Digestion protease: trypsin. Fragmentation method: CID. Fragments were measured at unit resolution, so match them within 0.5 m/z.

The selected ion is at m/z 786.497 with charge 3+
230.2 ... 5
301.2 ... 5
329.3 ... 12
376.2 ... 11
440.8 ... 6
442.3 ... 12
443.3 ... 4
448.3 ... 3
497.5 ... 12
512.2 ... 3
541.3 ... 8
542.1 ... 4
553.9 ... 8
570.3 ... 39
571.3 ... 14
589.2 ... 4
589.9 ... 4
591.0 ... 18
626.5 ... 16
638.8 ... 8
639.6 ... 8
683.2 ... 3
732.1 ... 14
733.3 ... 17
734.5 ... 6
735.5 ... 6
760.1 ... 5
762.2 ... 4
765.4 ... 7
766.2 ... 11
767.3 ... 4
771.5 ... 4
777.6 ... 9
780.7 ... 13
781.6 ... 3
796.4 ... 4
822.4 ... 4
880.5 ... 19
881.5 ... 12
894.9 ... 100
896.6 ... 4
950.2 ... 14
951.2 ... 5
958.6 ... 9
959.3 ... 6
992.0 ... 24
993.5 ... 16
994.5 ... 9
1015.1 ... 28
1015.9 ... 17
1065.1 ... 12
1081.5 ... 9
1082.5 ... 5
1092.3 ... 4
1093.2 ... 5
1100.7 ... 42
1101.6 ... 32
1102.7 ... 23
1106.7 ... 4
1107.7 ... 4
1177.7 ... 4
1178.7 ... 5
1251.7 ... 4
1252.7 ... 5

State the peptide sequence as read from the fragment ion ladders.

Precursor m/z = 786.497, charge = 3+, neutral mass = 2356.469 Da.

In the y series, reading runs from the C-terminus and begins at water plus a proton (19.018):
y1 376.2: +357.2 = K(+229.16)
y2 733.3: +357.1 = K(+229.16)
y3 880.5: +147.2 = F
y4 993.5: +113.0 = L/I
y5 1106.7: +113.2 = L/I
y6 1177.7: +71.0 = A
Remainder from the last y ion to MH+: 1179.8 = an unassigned stretch

b ladder as read from the N-terminus, with a proton (1.007) as the base:
b1 329.3: +328.3 = V with the terminal +229.16
b2 442.3: +113.0 = L/I
b3 570.3: +128.0 = Q
b(n) 1081.5: +511.2 = an unassigned stretch
b(n) 1251.7: +170.2 = a gap, perhaps A + V, or G + L/I

Across the two ladders, b 1081.5 to the complement of y 1177.7: 99.3 = V

That gives (tmt)-VLQ[gap 511.2]VALLFK(tmt)K(tmt); these steps do not settle the rest. Any L could be I.

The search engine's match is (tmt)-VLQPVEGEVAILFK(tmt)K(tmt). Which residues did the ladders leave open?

511.2 = PVEGE (calculated 511.228)
Peptide mass: 2356.470 Da (calculated).

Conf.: 0.99
Annotated peaks:
- 376.2: y1
- 733.3: y2
- 880.5: y3
- 440.8: y3^2
- 993.5: y4
- 497.5: y4^2
- 1106.7: y5
- 553.9: y5^2
- 1177.7: y6
- 638.8: y7^2
- 732.1: y9^2
- 796.4: y10^2
- 894.9: y12^2
- 958.6: y13^2
- 639.6: y13^3
- 1015.1: y14^2
- 329.3: b1
- 442.3: b2
- 570.3: b3
- 1081.5: b8
- 541.3: b8^2
- 1251.7: b10
- 626.5: b10^2
- 992.0: b14^2
- 301.2: a1
- 780.7: precursor-18^3
- 443.3: b2 iso1
- 571.3: b3 iso1
- 734.5: y2 iso1
- 881.5: y3 iso1
- 994.5: y4 iso1
- 1082.5: b8 iso1